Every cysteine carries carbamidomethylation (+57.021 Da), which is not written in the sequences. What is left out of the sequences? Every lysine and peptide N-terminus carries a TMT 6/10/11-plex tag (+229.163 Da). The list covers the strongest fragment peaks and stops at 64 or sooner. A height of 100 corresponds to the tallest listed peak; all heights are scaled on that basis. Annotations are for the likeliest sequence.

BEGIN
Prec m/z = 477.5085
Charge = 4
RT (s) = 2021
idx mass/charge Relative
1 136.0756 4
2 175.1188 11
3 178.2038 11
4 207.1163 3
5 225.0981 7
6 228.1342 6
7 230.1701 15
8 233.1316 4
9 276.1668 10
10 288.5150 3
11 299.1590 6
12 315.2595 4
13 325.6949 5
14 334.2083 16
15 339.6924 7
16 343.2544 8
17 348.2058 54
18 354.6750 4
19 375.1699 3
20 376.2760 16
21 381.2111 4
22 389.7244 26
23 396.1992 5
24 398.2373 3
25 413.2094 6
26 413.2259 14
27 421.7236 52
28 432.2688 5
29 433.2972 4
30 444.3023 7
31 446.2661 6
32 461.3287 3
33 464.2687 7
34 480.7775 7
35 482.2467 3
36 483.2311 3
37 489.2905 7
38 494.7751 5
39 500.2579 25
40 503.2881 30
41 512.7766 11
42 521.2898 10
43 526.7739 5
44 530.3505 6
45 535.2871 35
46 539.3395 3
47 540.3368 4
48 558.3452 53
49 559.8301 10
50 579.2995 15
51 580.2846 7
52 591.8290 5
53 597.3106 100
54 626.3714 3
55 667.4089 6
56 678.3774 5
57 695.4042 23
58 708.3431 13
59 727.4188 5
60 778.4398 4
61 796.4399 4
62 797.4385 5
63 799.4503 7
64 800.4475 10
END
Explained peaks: 175.1188 [y1 +R] | 276.1668 [y2 +T] | 413.2259 [y3 +H] | 207.1163 [y3^2] | 500.2579 [y4 +S] | 597.3106 [y5 +P] | 299.1590 [y5^2] | 343.2544 [b1 +L] | 444.3023 [b2 +T] | 558.3452 [b3 +N] | 695.4042 [b4 +H] | 348.2058 [b4^2] | 421.7236 [b5^2 +M(ox)] | 535.2871 [b7^2 +IN] | 591.8290 [b8^2 +L] | 396.1992 [y3-NH3] | 482.2467 [y4-H2O] | 483.2311 [y4-NH3] | 579.2995 [y5-H2O] | 580.2846 [y5-NH3] | 708.3431 [y6-NH3] | 354.6750 [y6-NH3^2] | 540.3368 [b3-H2O] | 678.3774 [b4-NH3] | 339.6924 [b4-NH3^2] | 778.4398 [b5-CH4SO] | 413.2094 [b5-NH3^2] | 526.7739 [b7-NH3^2] | 315.2595 [a1] | 530.3505 [a3] | 667.4089 [a4] | 225.0981 [internal SH] | 228.1342 [internal IN] | 375.1699 [internal M(ox)IN] | 230.1701 [tag ion]
Ranking:
  LTNHM(ox)INLQPSHTR | 0.99
Mods: oxidation on M5
Formula: C78[13C]4H136N25[15N]O24S
Precursor mass error: +0.2 ppm
Share of listed intensity explained: 70%
Bond coverage: 12 of 13
Observed mass: 1906.005 Da
Order taken from the database: I6-N7

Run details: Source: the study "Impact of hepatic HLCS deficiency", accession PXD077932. The origin of the sample is Mus musculus. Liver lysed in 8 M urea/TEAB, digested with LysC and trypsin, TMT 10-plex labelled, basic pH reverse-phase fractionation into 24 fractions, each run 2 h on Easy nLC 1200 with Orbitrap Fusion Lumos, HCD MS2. The sample: run type: fraction series; material: liver; genotype: Hlcs floxed; time: 24 h fasted; tmt mix: eGFP-injected control and iCre-injected Hlcs liver knockout; fraction: 5. The protease used was trypsin. Mass spectrometer: Orbitrap Fusion Lumos. Fragmentation method: HCD.